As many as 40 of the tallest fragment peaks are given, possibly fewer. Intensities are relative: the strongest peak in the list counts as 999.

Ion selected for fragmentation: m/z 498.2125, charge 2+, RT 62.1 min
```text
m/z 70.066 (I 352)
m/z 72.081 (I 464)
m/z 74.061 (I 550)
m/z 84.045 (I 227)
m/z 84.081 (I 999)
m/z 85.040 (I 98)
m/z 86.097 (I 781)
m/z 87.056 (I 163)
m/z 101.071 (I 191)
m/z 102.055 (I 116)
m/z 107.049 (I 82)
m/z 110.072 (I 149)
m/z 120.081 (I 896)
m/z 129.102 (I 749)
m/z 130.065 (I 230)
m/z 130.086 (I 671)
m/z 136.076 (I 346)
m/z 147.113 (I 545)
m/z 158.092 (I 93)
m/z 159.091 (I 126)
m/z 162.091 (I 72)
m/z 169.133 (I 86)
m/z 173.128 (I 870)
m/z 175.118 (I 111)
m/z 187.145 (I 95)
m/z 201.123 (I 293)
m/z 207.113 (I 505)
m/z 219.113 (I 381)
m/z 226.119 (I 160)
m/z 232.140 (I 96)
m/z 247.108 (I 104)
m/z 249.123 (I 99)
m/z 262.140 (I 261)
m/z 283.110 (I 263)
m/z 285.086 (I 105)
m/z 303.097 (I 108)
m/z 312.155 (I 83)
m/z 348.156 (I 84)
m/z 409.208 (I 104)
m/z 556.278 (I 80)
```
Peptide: M(+15.99)YEFFDK
Confidence: 99%
Alternative assignments: n/a
Modified residues: oxidation on M1
Calculated mass: 994.4106 Da
Intensity explained: 45%
Backbone bonds with an ion: 4 of 6
Protein match: Large ribosomal subunit protein uL5 (rplE, A0A0B6ANK8)
Location: 96-102
Species: Priestia megaterium
Residues the ladder does not order: M1-E3
Peak labels:
mz,ion
84.045,imm. E-H2O
84.081,imm. K-NH3
102.055,imm. E
120.081,imm. F
129.102,y1-H2O+
130.086,y1-NH3+
136.076,imm. Y
147.113,y1+
247.108,b2-CH4SO+
262.140,y2+
283.110,a2+
409.208,y3+
556.278,y4+

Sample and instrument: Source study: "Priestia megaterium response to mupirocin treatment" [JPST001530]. Sample from Priestia megaterium NBRC 15308 = ATCC 14581. Sample details: strain: NBRC 15308 (ATCC 14581). Digestion was done with trypsin. Instrument of acquisition: Q Exactive.